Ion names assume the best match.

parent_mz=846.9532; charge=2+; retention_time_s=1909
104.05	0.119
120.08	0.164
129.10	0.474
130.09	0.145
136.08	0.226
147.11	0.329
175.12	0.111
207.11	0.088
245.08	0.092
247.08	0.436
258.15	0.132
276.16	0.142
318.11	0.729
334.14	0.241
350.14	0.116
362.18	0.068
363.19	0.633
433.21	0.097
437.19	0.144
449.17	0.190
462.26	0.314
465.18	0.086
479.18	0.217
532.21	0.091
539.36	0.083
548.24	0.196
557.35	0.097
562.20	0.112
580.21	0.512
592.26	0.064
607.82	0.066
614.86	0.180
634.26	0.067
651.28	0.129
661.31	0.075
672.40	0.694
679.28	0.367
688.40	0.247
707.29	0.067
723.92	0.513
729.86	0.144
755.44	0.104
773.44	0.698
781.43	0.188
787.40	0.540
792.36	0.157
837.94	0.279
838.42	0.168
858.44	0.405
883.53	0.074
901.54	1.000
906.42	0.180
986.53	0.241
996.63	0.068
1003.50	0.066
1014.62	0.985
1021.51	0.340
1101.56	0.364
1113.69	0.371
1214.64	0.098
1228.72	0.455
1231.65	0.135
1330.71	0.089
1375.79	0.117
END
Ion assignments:
m/z 147.11: y_1
m/z 276.16: y_2
m/z 363.19: y_3
m/z 462.26: y_4
m/z 672.40: y_6
m/z 773.44: y_7
m/z 901.54: y_8
m/z 1014.62: y_9
m/z 1113.69: y_10
m/z 557.35: y_10^2
m/z 1228.72: y_11
m/z 614.86: y_11^2
m/z 1375.79: y_12
m/z 688.40: y_12^2
m/z 723.92: y_13^2
m/z 781.43: y_14^2
m/z 247.08: b_2
m/z 318.11: b_3
m/z 465.18: b_4
m/z 580.21: b_5
m/z 679.28: b_6
m/z 792.36: b_7
m/z 1021.51: b_9
m/z 1231.65: b_11
m/z 1330.71: b_12
m/z 129.10: y_1-18
m/z 130.09: y_1-17
m/z 258.15: y_2-18
m/z 755.44: y_7-18
m/z 883.53: y_8-18
m/z 562.20: b_5-18
m/z 1003.50: b_9-18
m/z 437.19: a_4
m/z 651.28: a_6
m/z 334.14: internal DAF
m/z 362.18: internal FDV
m/z 433.21: internal AFDV
m/z 449.17: internal DAFD
m/z 104.05: immonium M
m/z 120.08: immonium F
Rank 1: MDAFDVIKTPIVSEK, 0.99
PTMs: none
Elemental formula: C76H125N17O24S
Calculated mass: 1691.8804 Da
Residues whose order the peaks leave open: P10-I11

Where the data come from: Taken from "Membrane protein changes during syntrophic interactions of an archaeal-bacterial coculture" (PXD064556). The study covers Nitratidesulfovibrio vulgaris str. Hildenborough and Methanococcus maripaludis S2. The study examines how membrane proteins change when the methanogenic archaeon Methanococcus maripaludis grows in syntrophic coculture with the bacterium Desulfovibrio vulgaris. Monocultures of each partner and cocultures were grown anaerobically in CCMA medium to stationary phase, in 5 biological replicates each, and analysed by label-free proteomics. Sample details: material: whole cells; medium: CCMA medium, anaerobic, 37 °C; time: stationary phase. Peptides were generated by digestion with trypsin. Instrument used: Orbitrap Exploris 480. Fragmentation used: HCD.